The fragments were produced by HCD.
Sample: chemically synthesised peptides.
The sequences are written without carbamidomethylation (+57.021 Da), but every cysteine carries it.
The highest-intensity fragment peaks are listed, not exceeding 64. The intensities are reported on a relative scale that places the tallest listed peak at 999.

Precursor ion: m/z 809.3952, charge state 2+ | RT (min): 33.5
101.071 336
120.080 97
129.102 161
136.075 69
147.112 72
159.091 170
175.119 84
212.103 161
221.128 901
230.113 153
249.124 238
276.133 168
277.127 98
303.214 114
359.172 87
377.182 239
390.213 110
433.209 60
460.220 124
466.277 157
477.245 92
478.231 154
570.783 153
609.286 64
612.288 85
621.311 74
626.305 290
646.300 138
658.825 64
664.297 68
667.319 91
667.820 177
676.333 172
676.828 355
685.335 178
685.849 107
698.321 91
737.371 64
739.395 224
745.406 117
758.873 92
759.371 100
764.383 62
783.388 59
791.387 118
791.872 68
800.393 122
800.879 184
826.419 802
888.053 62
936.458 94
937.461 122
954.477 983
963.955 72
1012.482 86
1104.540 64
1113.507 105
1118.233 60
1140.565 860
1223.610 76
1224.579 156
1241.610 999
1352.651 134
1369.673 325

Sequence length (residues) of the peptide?
It has 12 residues.

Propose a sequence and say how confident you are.
TFQTWQSLCYRK - 99%

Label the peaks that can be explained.
y1 = 147.112 | y2 = 303.214 | y3 = 466.277 | y4 = 626.305 | y5 = 739.395 | y6 = 826.419 | y7 = 954.477 | y8 = 1140.565 | y8^2 = 570.783 | y9 = 1241.610 | y9^2 = 621.311 | y10 = 1369.673 | y10^2 = 685.335 | y11^2 = 758.873 | b2 = 249.124 | b3 = 377.182 | b4 = 478.231 | b5 = 664.297 | y1-H2O = 129.102 | y4-NH3 = 609.286 | y7-H2O = 936.458 | y7-NH3 = 937.461 | y9-H2O = 1223.610 | y9-NH3 = 1224.579 | y10-NH3 = 1352.651 | y10-H2O^2 = 676.333 | y10-NH3^2 = 676.828 | b3-H2O = 359.172 | b4-H2O = 460.220 | b5-H2O = 646.300 | a2 = 221.128 | prec-H2O^2 = 800.393 | prec-NH3^2 = 800.879 | int(QT-H2O) = 212.103 | int(QT) = 230.113 | int(FQ) = 276.133 | Q immonium = 101.071 | F immonium = 120.080 | Y immonium = 136.075 | W immonium = 159.091 | y11^2 13C = 759.371

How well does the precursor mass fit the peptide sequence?
The theoretical value, m/z 809.3958, yields a relative error of -0.7 ppm.

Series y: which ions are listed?
y1, y2, y3, y4, y5, y6, y7, y8, y9, y10 and y11.